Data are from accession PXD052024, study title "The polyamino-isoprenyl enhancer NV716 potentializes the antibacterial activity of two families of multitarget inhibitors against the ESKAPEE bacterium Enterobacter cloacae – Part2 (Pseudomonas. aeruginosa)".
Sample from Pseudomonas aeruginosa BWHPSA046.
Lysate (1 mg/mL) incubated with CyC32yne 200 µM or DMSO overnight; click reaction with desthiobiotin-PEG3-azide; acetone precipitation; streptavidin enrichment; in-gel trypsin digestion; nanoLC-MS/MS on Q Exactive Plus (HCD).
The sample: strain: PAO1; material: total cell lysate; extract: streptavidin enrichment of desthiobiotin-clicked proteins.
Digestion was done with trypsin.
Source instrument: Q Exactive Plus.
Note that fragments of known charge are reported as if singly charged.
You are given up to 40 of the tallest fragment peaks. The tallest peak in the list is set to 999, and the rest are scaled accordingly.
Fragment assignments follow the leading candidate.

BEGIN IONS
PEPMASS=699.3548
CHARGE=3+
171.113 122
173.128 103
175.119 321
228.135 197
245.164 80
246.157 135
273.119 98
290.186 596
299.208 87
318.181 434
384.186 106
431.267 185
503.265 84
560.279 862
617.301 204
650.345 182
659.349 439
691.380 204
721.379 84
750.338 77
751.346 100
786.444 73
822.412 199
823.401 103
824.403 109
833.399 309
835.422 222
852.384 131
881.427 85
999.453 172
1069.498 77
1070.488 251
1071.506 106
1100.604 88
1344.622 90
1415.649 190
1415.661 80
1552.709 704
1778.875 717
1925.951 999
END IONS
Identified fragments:
| m/z | ion |
|---|---|
| 175.119 | y1 +R |
| 650.345 | y6 |
| 721.379 | y7 +A |
| 835.422 | y8 +N |
| 1344.622 | y12 |
| 1415.649 | y13 +A |
| 1552.709 | y14 +H |
| 833.399 | y15++ +L |
| 1778.875 | y16 +I |
| 1925.951 | y17 +F |
| 171.113 | b1 +[+57.0215]-I |
| 318.181 | b2 +F |
| 431.267 | b3 +I |
| 824.403 | y15-H2O++ |
| 881.427 | y16-NH3++ |
| 290.186 | a2 |
| 273.119 | NAS internal |
Putative peptide: [+57.0215]-IFILHADHEQNASTSTVR 85% or other 15%
Modifications: carbamidomethylation on the N-terminus
Chemical formula: C90H142N28O30
Calculated mass: 2095.0447 Da
Explained intensity: 58%
Backbone bonds with an ion: 10 of 17
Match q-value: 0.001
From protein: Citrate synthase (gltA, P14165)
Protein positions: 223-240
Organism: Pseudomonas aeruginosa